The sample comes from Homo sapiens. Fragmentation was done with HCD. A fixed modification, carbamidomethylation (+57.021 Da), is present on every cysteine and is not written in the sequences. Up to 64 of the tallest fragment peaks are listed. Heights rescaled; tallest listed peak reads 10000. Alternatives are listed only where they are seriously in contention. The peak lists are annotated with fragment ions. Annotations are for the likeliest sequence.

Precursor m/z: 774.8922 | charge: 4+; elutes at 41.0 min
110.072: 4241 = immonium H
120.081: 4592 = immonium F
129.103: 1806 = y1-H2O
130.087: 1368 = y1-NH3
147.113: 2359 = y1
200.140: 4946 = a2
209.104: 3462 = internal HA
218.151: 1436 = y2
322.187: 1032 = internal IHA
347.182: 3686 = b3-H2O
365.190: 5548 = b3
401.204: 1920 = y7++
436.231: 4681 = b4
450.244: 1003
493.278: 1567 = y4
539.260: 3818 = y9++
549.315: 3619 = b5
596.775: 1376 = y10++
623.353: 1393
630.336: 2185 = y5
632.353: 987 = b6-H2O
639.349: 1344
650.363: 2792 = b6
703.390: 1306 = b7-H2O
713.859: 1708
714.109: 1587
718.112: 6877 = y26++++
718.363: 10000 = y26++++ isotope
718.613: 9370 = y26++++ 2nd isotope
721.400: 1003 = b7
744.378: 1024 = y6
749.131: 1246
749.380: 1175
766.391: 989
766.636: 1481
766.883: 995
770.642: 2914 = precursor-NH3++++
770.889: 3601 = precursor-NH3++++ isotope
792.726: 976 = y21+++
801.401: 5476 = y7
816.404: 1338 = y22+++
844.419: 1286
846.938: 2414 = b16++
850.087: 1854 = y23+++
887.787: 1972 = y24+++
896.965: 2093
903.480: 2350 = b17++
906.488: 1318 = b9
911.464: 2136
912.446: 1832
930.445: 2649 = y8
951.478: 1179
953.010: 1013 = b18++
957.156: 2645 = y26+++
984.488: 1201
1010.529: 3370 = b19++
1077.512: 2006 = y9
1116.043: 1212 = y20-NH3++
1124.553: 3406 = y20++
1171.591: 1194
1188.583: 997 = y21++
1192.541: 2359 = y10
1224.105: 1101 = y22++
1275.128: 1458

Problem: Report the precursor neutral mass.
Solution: 3095.540 Da, from (m/z − 1.00728) × 4.

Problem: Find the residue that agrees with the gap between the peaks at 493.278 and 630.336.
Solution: A gap of 137.058 fits histidine (H), residue mass 137.059.

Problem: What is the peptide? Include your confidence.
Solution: NIHALTAQGSSELRVDLVDFEGNHQFAK
Match confidence: 0.99
Other contenders: none